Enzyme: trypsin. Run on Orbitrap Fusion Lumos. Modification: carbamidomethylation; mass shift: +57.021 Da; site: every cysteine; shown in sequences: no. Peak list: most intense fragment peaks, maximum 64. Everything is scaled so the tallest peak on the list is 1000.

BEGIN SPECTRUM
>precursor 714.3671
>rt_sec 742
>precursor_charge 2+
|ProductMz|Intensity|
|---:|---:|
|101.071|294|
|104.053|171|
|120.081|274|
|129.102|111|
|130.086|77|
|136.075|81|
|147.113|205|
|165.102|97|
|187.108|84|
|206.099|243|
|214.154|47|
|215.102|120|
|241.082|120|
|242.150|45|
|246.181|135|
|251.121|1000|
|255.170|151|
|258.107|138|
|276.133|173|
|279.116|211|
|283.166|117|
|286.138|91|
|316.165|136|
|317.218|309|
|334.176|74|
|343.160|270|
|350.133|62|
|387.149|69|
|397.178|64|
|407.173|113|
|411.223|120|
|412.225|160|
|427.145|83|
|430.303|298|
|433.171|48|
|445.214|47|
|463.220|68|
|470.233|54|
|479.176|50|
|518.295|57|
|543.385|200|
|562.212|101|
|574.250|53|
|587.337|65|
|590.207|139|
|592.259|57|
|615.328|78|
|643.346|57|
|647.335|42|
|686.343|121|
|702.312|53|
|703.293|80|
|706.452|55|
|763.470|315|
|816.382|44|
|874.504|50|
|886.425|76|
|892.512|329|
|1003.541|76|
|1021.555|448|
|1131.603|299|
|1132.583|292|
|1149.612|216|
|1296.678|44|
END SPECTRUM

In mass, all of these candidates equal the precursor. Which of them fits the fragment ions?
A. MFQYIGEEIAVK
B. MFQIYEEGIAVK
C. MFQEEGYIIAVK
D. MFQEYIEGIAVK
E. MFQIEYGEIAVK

Best fit: C

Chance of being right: 99%
Fragment assignments: 101.071 [imm. Q], 104.053 [imm. M], 120.081 [imm. F], 129.102 [y1-H2O], 130.086 [y1-NH3], 136.075 [imm. Y], 147.113 [y1], 246.181 [y2], 251.121 [a2], 258.107 [internal QE], 276.133 [internal FQ], 279.116 [b2], 317.218 [y3], 334.176 [internal GYI], 350.133 [internal EGY], 387.149 [internal QEE], 407.173 [b3], 430.303 [y4], 463.220 [internal EGYI], 479.176 [internal EEGY], 543.385 [y5], 706.452 [y6], 763.470 [y7], 874.504 [y8-H2O], 892.512 [y8], 1003.541 [y9-H2O], 1021.555 [y9], 1131.603 [y10-H2O], 1132.583 [y10-NH3], 1149.612 [y10], 1296.678 [y11]